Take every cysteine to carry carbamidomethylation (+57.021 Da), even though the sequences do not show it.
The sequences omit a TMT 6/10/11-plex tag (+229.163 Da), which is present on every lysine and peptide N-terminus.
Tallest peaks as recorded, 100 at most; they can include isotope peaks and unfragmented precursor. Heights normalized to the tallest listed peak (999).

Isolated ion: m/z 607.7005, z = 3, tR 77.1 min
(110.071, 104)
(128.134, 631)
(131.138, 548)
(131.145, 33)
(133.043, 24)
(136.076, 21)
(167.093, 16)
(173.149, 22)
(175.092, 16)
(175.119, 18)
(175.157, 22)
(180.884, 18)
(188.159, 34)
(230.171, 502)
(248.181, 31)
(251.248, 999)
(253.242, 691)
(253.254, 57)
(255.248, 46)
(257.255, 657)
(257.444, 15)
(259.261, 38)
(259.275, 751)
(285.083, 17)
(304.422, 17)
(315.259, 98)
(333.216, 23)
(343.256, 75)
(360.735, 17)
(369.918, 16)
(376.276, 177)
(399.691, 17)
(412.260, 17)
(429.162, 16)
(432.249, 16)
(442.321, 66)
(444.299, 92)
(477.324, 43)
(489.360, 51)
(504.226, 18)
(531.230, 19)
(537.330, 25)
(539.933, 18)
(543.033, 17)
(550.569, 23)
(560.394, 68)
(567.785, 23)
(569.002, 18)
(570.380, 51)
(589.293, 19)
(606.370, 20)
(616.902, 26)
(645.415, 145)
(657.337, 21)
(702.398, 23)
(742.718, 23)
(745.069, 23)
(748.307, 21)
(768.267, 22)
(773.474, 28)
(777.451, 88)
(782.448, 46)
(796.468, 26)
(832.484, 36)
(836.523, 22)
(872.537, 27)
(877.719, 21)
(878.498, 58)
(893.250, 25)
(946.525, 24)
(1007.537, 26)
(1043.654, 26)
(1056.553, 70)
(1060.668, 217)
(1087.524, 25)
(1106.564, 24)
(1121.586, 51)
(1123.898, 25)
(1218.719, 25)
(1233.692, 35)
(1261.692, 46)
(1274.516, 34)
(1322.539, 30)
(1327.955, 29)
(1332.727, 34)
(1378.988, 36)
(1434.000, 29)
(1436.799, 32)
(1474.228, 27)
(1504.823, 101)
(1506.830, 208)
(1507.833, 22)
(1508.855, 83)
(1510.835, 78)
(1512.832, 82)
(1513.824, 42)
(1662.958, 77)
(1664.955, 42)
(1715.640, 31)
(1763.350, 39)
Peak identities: 376.276: y1 +K; 489.360: y2 +I; 560.394: y3 +A; 777.451: y5 +GC; 878.498: y6 +T; 1007.537: y7 +E; 1121.586: y8 +N; 343.256: b1 +I; 1261.692: b7; 1332.727: b8 +A; 315.259: a1; 133.043: immonium C(cam); 230.171: whole tag; 128.134: tag reporter; 131.138: tag reporter; 131.145: tag reporter
Match: IKNETGCAIK, probability 0.90
Calculated monoisotopic mass: 1820.0798 Da | Error: -0.1 ppm | Order not shown by the fragments: G6-C7

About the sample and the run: The origin of the sample is Mytilus galloprovincialis. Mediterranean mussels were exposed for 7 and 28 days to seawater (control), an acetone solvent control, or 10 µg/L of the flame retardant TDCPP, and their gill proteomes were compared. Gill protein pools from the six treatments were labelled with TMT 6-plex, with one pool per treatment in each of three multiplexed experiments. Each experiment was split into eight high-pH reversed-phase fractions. The protein sample was treated with trypsin for digestion. The peptides were measured on LTQ Orbitrap Elite.